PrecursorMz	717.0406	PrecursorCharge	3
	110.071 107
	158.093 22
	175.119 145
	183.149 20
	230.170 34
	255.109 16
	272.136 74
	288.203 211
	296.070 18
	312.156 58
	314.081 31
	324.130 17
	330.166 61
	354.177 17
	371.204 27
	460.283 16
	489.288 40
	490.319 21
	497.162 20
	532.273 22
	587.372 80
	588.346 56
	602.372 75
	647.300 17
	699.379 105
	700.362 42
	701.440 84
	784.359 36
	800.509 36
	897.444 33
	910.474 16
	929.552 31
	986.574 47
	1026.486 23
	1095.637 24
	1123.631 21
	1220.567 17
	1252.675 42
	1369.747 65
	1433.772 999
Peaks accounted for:
* 110.071 = Imm-H
* 158.093 = y(1)-17
* 175.119 = y(1)
* 230.170 = whole tag
* 288.203 = y(2)
* 324.130 = int(EGH)
* 489.288 = b(3)
* 497.162 = int(HDED)
* 532.273 = y(4)
* 602.372 = b(4)
* 647.300 = y(5)
* 701.440 = b(5)
* 784.359 = y(6)
* 800.509 = b(6)
* 897.444 = y(7)
* 929.552 = b(7)
* 986.574 = b(8)
* 1026.486 = y(8)
* 1095.637 = a(9)
* 1123.631 = b(9)
* 1220.567 = y(10)
* 1252.675 = b(10)
Top candidate: [+229.1629]-TGTIVVEGHELHDEDIR [0.99]
Mods: a TMT 6/10/11-plex tag on the N-terminus
Molecular formula: C89[13C]4H150N25[15N]O32
Monoisotopic mass: 2148.1014 Da
Error: -0.7 ppm
Intensity explained: 39%
Bonds covered: 13 of 16
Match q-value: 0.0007
Taxon: Homo sapiens
Measured neutral mass: 2148.100 Da

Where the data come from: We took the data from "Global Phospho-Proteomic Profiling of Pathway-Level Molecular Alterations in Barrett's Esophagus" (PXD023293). The specimen is from Homo sapiens. Experimental condition: material: esophageal biopsy; multiplexed: Barrett's esophagus, paired adjacent normal and non-Barrett's control biopsies. Enzyme used for proteolysis: trypsin. The experiment used Q Exactive HF-X as its mass spectrometer. Fragments with a clear isotope pattern were recalculated as singly charged ions.